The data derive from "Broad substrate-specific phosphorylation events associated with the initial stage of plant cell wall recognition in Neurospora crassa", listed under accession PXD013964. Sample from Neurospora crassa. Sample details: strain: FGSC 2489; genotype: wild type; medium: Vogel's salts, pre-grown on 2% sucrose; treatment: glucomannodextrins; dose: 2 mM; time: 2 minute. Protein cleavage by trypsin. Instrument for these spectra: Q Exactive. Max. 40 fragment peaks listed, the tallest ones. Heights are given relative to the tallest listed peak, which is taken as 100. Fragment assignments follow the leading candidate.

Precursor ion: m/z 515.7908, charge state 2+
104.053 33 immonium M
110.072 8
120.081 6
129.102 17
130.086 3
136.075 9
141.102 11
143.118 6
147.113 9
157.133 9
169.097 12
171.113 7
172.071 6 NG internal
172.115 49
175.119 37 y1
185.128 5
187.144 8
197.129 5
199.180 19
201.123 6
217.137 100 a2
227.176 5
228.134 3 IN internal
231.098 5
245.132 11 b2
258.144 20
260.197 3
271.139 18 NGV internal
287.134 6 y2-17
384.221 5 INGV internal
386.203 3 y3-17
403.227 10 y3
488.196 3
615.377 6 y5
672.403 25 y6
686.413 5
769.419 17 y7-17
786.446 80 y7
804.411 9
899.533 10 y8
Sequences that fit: {"MINGVLVER": 0.99}
Modifications: none
Formula: C44H79N13O13S
Calculated mass: 1029.5641 Da
Precursor mass error: +2.9 ppm
Intensity explained: 60%
Bonds covered: 6 of 8
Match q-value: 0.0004
Order not shown by the fragments: V5-L6, V7-E8